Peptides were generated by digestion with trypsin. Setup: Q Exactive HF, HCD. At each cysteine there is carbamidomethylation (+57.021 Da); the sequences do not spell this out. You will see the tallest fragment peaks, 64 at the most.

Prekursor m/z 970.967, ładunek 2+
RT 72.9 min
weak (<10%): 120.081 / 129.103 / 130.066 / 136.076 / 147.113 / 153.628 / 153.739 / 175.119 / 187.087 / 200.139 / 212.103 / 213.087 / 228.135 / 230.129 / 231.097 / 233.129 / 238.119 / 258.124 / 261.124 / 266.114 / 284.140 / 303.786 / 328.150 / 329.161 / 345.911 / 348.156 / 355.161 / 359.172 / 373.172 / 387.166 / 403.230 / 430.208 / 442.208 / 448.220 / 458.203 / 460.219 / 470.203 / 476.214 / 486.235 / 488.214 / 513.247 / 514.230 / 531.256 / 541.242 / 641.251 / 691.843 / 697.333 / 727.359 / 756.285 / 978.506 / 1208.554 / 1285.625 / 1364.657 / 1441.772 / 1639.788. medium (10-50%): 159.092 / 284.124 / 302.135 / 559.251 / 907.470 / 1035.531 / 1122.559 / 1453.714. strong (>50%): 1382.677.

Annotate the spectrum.
175.119 [y(1)] | 403.230 [y(3)] | 697.333 [y(5)] | 907.470 [y(7)] | 978.506 [y(8)] | 1035.531 [y(9)] | 1122.559 [y(10)] | 1285.625 [y(11)] | 1382.677 [y(12)] | 691.843 [y(12)(2+)] | 1453.714 [y(13)] | 727.359 [y(13)(2+)] | 1639.788 [y(14)] | 231.097 [b(2)] | 302.135 [b(3)] | 488.214 [b(4)] | 559.251 [b(5)] | 1364.657 [y(12)-H2O] | 213.087 [b(2)-H2O] | 284.124 [b(3)-H2O] | 470.203 [b(4)-H2O] | 541.242 [b(5)-H2O] | 460.219 [a(4)] | 531.256 [a(5)] | 230.129 [int AW-CO] | 233.129 [int PY-CO] | 258.124 [int AW] | 261.124 [int PY] | 329.161 [int AWA] | 348.156 [int PYS] | 359.172 [int TAW] | 430.208 [int TAWA] | 476.214 [int PYSGA] | 120.081 [imm. F] | 136.076 [imm. Y] | 159.092 [imm. W]

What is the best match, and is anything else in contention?
ETAWAPYSGAPIM[Oxidation]FLDR [secure, 99%]

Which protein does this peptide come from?
Uncharacterized protein LOC116293367 (LOC116293367, A0A6P8HVM5, Actinia tenebrosa), residues 100 to 116.

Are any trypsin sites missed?
No.